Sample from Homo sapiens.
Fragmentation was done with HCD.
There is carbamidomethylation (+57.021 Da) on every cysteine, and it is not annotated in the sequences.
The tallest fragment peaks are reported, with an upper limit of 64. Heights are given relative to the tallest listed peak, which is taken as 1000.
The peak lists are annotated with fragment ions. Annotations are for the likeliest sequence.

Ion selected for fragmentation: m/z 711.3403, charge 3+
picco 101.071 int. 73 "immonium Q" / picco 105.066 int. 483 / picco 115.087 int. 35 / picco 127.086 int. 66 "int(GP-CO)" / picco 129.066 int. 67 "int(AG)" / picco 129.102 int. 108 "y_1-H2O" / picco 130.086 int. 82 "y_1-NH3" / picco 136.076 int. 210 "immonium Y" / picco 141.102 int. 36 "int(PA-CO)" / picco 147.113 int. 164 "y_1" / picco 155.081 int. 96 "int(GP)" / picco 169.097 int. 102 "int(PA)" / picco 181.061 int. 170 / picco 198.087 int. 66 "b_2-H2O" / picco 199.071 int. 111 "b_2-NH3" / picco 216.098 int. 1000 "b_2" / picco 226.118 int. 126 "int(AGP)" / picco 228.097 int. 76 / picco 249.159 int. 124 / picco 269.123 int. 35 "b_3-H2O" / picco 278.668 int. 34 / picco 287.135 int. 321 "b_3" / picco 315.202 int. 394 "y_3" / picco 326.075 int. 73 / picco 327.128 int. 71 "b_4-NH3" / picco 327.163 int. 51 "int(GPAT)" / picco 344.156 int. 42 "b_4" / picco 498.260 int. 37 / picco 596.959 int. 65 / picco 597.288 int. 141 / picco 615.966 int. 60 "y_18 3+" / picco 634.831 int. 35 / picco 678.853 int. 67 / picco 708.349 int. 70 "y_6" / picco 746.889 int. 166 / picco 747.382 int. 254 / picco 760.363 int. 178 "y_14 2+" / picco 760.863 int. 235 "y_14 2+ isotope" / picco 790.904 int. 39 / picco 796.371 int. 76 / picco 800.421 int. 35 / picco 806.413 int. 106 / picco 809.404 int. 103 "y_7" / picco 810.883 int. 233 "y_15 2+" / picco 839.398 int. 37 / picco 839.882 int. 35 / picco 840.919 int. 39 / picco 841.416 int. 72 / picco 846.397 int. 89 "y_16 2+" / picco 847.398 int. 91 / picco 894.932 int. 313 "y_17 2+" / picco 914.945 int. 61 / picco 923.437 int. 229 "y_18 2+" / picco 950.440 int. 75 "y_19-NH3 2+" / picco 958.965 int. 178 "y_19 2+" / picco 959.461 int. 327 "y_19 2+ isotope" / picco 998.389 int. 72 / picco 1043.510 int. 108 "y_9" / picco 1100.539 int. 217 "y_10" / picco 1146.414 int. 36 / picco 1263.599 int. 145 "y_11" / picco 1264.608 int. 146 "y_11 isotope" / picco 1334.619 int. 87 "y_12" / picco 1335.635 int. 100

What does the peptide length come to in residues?
Peptide length = 21 residues.

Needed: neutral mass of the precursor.
Computed: 2130.999 Da. Method: (m/z − 1.00728) × 3.

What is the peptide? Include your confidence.
SQAGPATGQAYGPHTYTEPAK
How sure: confident, 99%